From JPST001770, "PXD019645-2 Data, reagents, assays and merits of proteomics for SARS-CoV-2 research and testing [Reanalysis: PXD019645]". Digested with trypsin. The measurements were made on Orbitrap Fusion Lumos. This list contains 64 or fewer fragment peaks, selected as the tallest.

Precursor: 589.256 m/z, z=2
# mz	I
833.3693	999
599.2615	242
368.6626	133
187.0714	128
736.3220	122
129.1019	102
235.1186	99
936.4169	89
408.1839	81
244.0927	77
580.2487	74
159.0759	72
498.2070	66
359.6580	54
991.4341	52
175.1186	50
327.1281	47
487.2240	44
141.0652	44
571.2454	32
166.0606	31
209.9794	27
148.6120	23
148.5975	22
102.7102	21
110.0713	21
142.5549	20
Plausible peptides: {"GEGTPHTYC(cam)R": 0.99}
Modifications: carbamidomethylation on C9; Intensity explained: 85%; Order not fixed by the main ion series: G1-E2, Y8-C9
Annotation: 110.0713: imm(H) | 159.0759: a2 | 175.1186: y1 | 187.0714: b2 | 235.1186: PH internal | 244.0927: b3 | 327.1281: b4-H2O | 359.6580: y5-H2O 2+ | 368.6626: y5 2+ | 408.1839: y6-H2O 2+ | 487.2240: y8-H2O 2+ | 498.2070: y3 | 580.2487: precursor-H2O 2+ | 599.2615: y4 | 736.3220: y5 | 833.3693: y6 | 991.4341: y8